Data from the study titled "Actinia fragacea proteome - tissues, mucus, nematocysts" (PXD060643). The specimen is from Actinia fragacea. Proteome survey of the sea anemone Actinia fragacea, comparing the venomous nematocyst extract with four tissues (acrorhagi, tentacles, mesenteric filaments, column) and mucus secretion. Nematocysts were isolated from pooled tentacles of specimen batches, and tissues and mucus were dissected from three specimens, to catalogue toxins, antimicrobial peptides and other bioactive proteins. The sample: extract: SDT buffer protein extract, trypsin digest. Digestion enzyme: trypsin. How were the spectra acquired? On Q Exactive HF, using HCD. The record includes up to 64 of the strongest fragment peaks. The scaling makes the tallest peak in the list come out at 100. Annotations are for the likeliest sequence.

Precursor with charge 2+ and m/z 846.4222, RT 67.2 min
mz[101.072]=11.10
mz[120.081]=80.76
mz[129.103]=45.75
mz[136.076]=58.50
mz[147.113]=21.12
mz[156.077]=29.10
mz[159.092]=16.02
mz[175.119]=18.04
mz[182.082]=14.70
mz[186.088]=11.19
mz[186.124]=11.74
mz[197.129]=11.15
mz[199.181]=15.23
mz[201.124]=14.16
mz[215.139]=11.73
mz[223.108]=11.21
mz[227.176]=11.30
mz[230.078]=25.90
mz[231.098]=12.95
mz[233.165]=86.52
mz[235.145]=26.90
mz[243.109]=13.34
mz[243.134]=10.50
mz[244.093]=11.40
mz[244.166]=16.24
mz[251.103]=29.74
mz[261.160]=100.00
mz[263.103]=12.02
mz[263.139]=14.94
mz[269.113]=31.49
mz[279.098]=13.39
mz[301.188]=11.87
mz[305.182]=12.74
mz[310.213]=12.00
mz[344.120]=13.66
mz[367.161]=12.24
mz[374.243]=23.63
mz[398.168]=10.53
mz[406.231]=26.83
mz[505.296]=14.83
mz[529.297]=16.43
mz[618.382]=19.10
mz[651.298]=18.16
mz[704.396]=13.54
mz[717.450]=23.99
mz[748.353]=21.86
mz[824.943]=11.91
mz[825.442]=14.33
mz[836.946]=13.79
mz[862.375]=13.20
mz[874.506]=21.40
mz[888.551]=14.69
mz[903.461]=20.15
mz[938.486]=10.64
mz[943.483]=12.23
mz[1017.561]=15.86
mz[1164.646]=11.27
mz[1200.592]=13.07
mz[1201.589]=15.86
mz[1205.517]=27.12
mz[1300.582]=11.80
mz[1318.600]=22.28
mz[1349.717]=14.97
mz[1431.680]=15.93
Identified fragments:
* 862.375 = y7
* 1205.517 = y10
* 1318.600 = y11
* 261.160 = b2
* 374.243 = b3
* 243.134 = y2-H2O
* 1300.582 = y11-H2O
* 233.165 = a2
* 101.072 = imm. Q
* 120.081 = imm. F
ID: FIIIDEVDDQDKEL (prob. 0.90)
Mods: none
Molecular formula: C75H118N16O28
Explained intensity: 29%
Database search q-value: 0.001
Cleavage: one end was not made by the enzyme
Order taken from the database: F1-I2, D5-V7, D8-L14